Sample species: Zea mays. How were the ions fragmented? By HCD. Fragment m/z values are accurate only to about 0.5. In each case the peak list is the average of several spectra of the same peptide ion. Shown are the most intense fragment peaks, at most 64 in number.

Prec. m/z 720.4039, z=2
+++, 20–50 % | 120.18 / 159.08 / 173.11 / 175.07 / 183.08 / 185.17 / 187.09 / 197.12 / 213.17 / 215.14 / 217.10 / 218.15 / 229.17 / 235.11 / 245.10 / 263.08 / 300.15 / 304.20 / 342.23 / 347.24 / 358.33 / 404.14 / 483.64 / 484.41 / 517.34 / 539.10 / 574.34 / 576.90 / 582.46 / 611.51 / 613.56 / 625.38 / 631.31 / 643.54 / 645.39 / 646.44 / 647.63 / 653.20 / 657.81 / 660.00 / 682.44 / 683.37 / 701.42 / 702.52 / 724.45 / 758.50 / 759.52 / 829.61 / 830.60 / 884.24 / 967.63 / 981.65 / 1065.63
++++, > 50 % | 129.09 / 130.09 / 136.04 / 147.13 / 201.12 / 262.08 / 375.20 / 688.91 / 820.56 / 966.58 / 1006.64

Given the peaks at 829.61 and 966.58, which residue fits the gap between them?
Peak-to-peak difference 136.97; matches histidine (H), residue mass 137.06.

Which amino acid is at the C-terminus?
Residue: lysine (K).

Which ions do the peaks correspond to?
- 147.13: y1 +K
- 218.15: y2 +A
- 574.34: y5 +NIE
- 645.39: y6 +A
- 758.50: y7 +L
- 829.61: y8 +A
- 966.58: y9 +H
- 1065.63: y10 +V
- 262.08: b2 +FN
- 375.20: b3 +L
- 682.44: b6 +VHA
- 129.09: y1-H2O
- 245.10: b2-NH3
- 347.24: a3 or y3
- 967.63: y9 isotope

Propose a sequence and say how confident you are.
#1 FNLVHALANIEAK - 99%

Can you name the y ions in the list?
y1, y2, y5, y6, y7, y8, y9 and y10.

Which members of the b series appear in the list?
b2, b3 and b6.